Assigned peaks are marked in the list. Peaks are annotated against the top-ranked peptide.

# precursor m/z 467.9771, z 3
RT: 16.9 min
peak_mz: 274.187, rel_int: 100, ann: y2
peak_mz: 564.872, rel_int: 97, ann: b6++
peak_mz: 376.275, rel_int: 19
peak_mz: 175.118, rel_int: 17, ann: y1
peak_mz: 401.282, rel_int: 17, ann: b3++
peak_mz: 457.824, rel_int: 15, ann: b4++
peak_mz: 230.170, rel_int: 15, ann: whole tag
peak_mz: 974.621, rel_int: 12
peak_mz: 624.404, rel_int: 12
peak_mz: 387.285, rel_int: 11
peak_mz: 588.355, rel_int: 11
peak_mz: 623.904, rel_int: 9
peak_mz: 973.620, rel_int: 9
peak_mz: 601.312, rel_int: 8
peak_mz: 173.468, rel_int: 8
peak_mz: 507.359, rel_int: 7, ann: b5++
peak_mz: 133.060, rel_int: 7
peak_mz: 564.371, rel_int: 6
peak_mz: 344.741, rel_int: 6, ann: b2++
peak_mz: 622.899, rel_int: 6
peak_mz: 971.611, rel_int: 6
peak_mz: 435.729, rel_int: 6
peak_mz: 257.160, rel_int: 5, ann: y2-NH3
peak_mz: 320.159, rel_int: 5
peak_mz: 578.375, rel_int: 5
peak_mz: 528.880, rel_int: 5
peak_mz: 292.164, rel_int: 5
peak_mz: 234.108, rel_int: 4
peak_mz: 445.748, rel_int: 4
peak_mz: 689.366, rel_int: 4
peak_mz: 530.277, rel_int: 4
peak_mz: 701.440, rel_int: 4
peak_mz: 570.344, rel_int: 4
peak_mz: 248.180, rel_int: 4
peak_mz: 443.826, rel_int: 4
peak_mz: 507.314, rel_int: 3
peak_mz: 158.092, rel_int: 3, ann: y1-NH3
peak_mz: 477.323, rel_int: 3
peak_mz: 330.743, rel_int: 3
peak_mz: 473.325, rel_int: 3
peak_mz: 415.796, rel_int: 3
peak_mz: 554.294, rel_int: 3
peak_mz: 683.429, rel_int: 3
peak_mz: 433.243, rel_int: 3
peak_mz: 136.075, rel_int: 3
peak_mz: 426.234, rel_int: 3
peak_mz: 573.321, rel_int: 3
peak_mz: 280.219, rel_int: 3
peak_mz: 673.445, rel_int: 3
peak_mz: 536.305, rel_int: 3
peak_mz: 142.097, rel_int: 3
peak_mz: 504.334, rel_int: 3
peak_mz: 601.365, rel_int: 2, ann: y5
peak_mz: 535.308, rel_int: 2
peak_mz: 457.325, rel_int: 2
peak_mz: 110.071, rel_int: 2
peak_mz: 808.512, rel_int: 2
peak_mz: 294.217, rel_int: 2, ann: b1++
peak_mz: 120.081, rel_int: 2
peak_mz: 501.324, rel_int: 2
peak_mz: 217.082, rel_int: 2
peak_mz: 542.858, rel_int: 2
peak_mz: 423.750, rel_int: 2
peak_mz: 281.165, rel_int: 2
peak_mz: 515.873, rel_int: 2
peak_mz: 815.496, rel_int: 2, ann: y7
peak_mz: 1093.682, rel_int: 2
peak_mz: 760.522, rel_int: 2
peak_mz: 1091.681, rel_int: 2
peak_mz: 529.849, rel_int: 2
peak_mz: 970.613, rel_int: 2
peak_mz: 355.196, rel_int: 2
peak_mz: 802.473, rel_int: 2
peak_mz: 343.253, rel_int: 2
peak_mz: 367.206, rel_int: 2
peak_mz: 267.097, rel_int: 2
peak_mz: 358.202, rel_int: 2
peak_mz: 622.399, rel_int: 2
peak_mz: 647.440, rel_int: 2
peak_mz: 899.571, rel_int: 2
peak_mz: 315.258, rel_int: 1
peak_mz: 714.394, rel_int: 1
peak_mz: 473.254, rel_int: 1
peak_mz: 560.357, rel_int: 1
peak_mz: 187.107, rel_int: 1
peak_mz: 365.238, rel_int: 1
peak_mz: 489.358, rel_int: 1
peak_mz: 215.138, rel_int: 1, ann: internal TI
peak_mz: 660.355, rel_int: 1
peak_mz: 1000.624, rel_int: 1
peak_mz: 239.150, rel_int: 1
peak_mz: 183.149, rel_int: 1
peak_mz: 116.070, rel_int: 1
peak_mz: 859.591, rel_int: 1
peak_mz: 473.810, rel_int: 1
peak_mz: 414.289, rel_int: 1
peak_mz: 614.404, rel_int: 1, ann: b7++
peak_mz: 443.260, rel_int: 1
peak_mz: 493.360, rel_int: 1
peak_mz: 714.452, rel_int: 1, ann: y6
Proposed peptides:
#1 (tmt)-K(tmt)TIIVDVR (confident)
Modified residues: a TMT 6/10/11-plex tag on the N-terminus and a TMT 6/10/11-plex tag on K1
Elemental formula: C58[13C]8H118N14[15N]2O16
Theoretical neutral mass: 1400.9121 Da
Precursor error: -1.9 ppm
Cleavages seen: 7 of 7
Protein: Thiosulfate sulfurtransferase-like protein (CTHT_0029770, G0S8G2)
Residues: 127-134
Order not fixed by the main ion series: none

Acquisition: The sample was obtained from Thermochaetoides thermophila. Sample details: strain: CGMCC 3.17990; material: mycelium; medium: CCM medium; time: 3 days growth; temperature: 30, 50 and 55 °C mixed in one TMT set; fraction: 5. The sample was digested using trypsin. Setup: Q Exactive Plus, HCD.